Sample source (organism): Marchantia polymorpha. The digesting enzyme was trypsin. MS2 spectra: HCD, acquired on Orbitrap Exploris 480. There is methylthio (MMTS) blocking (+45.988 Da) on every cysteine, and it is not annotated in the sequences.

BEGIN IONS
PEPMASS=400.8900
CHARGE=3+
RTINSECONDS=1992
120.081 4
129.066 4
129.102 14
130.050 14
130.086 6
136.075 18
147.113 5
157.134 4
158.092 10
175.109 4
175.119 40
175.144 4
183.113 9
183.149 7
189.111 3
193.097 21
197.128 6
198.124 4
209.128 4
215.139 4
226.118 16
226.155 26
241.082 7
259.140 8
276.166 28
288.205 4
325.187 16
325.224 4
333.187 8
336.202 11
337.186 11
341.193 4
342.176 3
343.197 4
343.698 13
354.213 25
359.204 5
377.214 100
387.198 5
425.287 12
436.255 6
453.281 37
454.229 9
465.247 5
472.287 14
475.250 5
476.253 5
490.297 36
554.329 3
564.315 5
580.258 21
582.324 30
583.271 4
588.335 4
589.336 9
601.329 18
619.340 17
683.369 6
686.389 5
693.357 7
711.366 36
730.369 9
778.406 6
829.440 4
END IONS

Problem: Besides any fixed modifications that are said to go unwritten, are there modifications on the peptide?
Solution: No, there is none to report.

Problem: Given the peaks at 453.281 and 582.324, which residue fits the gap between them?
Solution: The separation is 129.043, consistent with glutamate (E) at residue mass 129.043.

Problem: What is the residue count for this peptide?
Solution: 10 residues.

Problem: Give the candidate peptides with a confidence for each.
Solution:
  KPQVEELTTR [99%]

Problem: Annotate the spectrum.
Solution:
y3	377.21
y1	175.12
b4	453.28
b6	711.37
y4	490.30
b5	582.32
y2	276.17
b2	226.16
b3	354.21
y5-H2O	601.33
y5	619.34
PQ internal	226.12
PQV internal	325.19
y4-H2O	472.29
a4	425.29
b3-H2O	336.20
b3-NH3	337.19
y1-NH3	158.09
PQVE internal	454.23
y6-H2O	730.37
y2-NH3	259.14
b6-H2O	693.36
LT-H2O internal	197.13
a6	683.37
b4-NH3	436.26
y3-H2O	359.20
b5-H2O	564.32
PQVEE internal	583.27
b2-NH3	209.13
LT internal	215.14
y7-H2O	829.44
PQ-CO internal	198.12
y3^2	189.11
a5	554.33

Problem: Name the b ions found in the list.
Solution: b2, b3, b4, b5 and b6.